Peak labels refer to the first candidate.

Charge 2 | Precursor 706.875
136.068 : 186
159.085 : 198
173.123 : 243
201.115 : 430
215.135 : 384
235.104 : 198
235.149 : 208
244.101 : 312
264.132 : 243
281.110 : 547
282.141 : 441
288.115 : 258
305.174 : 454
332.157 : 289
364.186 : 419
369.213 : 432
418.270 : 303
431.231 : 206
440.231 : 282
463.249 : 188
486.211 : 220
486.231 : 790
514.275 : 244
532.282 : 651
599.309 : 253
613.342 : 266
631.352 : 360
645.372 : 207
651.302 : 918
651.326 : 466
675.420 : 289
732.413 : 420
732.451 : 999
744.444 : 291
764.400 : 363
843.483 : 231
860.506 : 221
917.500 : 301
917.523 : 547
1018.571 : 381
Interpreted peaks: y2+ +DF (281.11); y6+ (651.30); b3+ +TVY (364.19); b4+ +V (463.25); b5-H2O+ (532.28); b6-H2O+ (631.35)
Suggested sequence: TVYVSVLPTTADF
Match confidence: 0.90
PTMs: none; Chemical formula: C66H101N13O21; Bond coverage: 4 of 12; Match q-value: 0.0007; Source protein: Isoleucine--tRNA ligase, cytoplasmic (IARS1, P41252); Protein positions: 1250-1262; Order not fixed by the main ion series: T1-Y3, S5-L7, P8-A11, D12-F13

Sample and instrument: The sample was prepared from Homo sapiens. The sample: strain: TIG-120; material: dermal fibroblast cells. Digestion of the proteins employed trypsin. For these measurements the instrument was TripleTOF 5600.